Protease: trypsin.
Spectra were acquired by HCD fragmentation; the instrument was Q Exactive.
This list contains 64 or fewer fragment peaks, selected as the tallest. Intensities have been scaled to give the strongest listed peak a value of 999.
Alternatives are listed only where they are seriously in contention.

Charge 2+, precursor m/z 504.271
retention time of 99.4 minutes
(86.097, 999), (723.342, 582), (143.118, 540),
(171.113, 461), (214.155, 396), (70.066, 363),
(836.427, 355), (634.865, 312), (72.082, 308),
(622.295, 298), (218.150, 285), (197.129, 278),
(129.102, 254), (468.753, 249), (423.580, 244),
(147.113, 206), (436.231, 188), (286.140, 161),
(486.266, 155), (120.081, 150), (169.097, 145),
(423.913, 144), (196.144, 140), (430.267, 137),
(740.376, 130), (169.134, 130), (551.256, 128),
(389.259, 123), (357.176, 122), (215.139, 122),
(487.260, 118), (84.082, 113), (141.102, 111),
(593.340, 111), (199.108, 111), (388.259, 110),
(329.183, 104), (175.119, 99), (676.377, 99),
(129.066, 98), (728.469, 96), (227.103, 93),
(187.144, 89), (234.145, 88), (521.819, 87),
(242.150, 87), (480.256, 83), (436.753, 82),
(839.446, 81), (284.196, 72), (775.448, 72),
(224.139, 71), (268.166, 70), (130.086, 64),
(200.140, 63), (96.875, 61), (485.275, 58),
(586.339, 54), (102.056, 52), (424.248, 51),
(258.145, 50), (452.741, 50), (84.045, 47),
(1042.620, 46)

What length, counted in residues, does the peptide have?
9 amino acid residues.

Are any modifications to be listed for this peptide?
Yes, modified as follows: oxidation on M4.

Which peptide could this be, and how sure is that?
APVM[Oxidation]LAAYR, high

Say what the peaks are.
y1 at 175.12, y4 at 480.26, y5 at 593.34, y6 at 740.38, y7 at 839.45, y8++ at 468.75, b2 at 169.10, b3 at 268.17, y6-CH4SO at 676.38, y7-CH4SO at 775.45, y8-CH4SO++ at 436.75, a2 at 141.10, Imm-P at 70.07, Imm-V at 72.08, Imm-L/I at 86.10
Probable co-eluting peptide: AVITADGGFR, 2+, precursor 503.77. Ions: b2 at 171.11, b3 at 284.20, y4 at 436.23, y5 at 551.26, y6 at 622.30, y7 at 723.34, y8 at 836.43